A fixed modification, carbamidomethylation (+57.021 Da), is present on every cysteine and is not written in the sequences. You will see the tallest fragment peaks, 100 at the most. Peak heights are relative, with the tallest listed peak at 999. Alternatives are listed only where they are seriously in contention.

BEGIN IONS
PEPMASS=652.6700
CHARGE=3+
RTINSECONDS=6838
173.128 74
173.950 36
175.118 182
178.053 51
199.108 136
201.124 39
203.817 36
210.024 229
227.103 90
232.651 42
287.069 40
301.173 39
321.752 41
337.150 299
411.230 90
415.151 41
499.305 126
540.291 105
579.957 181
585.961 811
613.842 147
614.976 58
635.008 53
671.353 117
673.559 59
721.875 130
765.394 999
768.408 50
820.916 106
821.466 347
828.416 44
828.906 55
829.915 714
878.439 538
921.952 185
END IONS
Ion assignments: 765.39: y(13)(2+); 585.96: y(15)(3+); 829.92: y(14)(2+); 878.44: y(15)(2+); 921.95: y(16)(2+); 175.12: y(1); 613.84: y(10)(2+); 199.11: int. PE-CO; 721.88: y(12)(2+); 499.31: y(8)(2+); 671.35: y(11)(2+); 820.92: y(14)-H2O(2+); 227.10: int. PE; 173.13: a(2); 614.98: y(16)(3+); 201.12: b(2)
Proposed peptide: ISPESTDNDVLRLFGHR (0.99)
Modifications: none; Formula: C84H134N26O28; Monoisotopic mass: 1954.9861 Da; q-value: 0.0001

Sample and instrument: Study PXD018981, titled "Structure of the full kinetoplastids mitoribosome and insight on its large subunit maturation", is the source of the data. The study's record names Leishmania tarentolae and Trypanosoma cruzi cruzi. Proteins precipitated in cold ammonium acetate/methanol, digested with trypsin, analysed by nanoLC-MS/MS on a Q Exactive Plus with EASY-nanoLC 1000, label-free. The protease here was trypsin.